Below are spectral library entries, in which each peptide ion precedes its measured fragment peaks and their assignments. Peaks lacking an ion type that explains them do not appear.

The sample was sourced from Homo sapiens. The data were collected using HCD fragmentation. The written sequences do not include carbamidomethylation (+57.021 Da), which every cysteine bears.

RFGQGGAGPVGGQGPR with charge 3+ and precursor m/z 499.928
{101.071, 335} Q immonium
{120.081, 1890} F immonium
{127.087, 1119} internal-GP-CO
{129.066, 242} internal-GA
{155.081, 1761} internal-GP
{169.134, 3198} internal-PV-CO
{175.119, 501} y1
{197.129, 612} internal-PV
{226.118, 148} internal-AGP
{245.131, 351} b4²⁺
{254.150, 135} internal-GPV
{255.145, 400} y2-NH3
{272.172, 264} y2
{273.643, 648} b5²⁺
{293.640, 138} b6-NH3²⁺
{302.153, 419} b6²⁺
{312.168, 449} y3-NH3
{329.159, 177} b7-NH3²⁺
{329.193, 714} y3
{337.672, 295} b7²⁺
{357.178, 721} b8-H2O²⁺
{357.674, 454} b8-NH3²⁺
{366.182, 403} b8²⁺
{384.212, 1143} y8²⁺
{412.723, 274} y9²⁺
{457.251, 328} y4
{489.257, 297} b4
{514.274, 1447} y5
{554.269, 447} y6-NH3
{571.295, 10000} y6
{575.309, 256} a6
{603.299, 2537} b6
{646.342, 1912} a7
{670.363, 3047} y7
{674.337, 1218} b7
{703.364, 1525} a8
{714.332, 293} b8-NH3
{731.359, 6504} b8
{767.415, 1990} y8
{824.436, 803} y9
Certainty: 99%

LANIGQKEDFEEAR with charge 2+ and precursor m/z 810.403
{101.072, 2283} Q immonium
{120.081, 1193} F immonium
{143.118, 1180} internal-IG-CO
{157.134, 3279} a2
{158.093, 1172} y1-NH3
{171.113, 988} internal-IG
{175.119, 6128} y1
{185.129, 5469} b2
{186.088, 2186} internal-AN
{200.139, 2952} internal-NI-CO
{228.135, 1466} internal-NI
{246.156, 6162} y2
{299.172, 9424} b3
{375.199, 2043} y3
{512.239, 1154} y8²⁺
{604.782, 2001} y10²⁺
{651.309, 6284} y5
{661.324, 1329} y11²⁺
{709.832, 1037} y12-NH3²⁺
{718.339, 1783} y12²⁺
{753.861, 1233} y13²⁺
{766.337, 4243} y6
{877.366, 1388} y7-H2O
{895.378, 6890} y7
{1023.474, 5312} y8
{1134.507, 1016} y9-NH3
{1191.524, 1317} y10-NH3
{1208.555, 10000} y10
Certainty: 99%

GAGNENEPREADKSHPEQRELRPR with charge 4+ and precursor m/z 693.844
{101.071, 6947} a2
{129.066, 5561} b2
{157.108, 425} y1-H2O
{172.072, 497} internal-GN
{186.087, 1626} b3
{271.183, 535} y4²⁺
{283.103, 479} b4-NH3
{301.113, 422} internal-GNE
{477.783, 2656} y7²⁺
{511.617, 1877} y12³⁺
{582.324, 398} y9-NH3²⁺
{590.831, 2880} y9²⁺
{659.362, 497} y10²⁺
{661.830, 1992} y22⁴⁺
{662.080, 3193} y22⁴⁺ M+1
{679.589, 1355} y23⁴⁺
{679.836, 1803} y23⁴⁺ M+1
{689.587, 3015} prec-NH3⁴⁺
{689.843, 3393} prec-NH3⁴⁺ M+1
{701.043, 4752} y17³⁺
{701.373, 7077} y17³⁺ M+1
{702.874, 1785} y11²⁺
{766.929, 2369} y12²⁺
{782.070, 3355} y19³⁺
{825.081, 2988} y20³⁺
{863.099, 2474} y21³⁺
{882.104, 10000} y22³⁺
{1240.508, 1034} b12
Certainty: 99%

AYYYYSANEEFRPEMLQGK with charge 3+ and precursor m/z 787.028
{101.072, 490} Q immonium
{102.055, 554} E immonium
{104.054, 262} M immonium
{120.081, 1317} F immonium
{129.103, 1897} y1-H2O
{130.087, 707} y1-NH3
{136.076, 10000} Y immonium
{147.113, 1201} y1
{186.088, 339} internal-AN
{186.124, 324} y2-H2O
{204.135, 1420} y2
{207.113, 3418} a2
{227.103, 317} internal-PE
{235.108, 2433} b2
{251.103, 303} internal-YS
{299.140, 2576} internal-YY-CO
{314.182, 318} y3-H2O
{315.166, 651} y3-NH3
{327.134, 1052} internal-YY
{332.193, 437} y3
{398.172, 1146} b3
{445.281, 337} y4
{739.359, 352} y12²⁺
{774.876, 449} y13²⁺
{818.399, 1262} y14²⁺
{891.417, 333} y15-NH3²⁺
{899.927, 1556} y15²⁺
{981.458, 891} y16²⁺
{1105.591, 339} y9
{1234.624, 318} y10
{1635.781, 407} y14
Certainty: 99%

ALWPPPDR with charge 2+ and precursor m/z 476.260
{157.135, 1149} a2
{159.093, 9077} W immonium
{175.121, 1418} y1
{185.131, 597} b2
{213.089, 229} internal-PD
{242.632, 1008} y4²⁺
{256.147, 302} internal-WP-CO
{284.141, 264} internal-WP
{291.158, 3425} y5²⁺
{300.174, 133} internal-LW
{375.686, 1823} y6-NH3²⁺
{384.200, 168} y6²⁺
{387.203, 818} y3
{466.248, 214} y4-H2O
{467.235, 181} y4-NH3
{484.257, 4282} y4
{563.298, 763} y5-H2O
{564.284, 314} y5-NH3
{581.310, 10000} y5
{767.391, 1102} y6
Certainty: 99%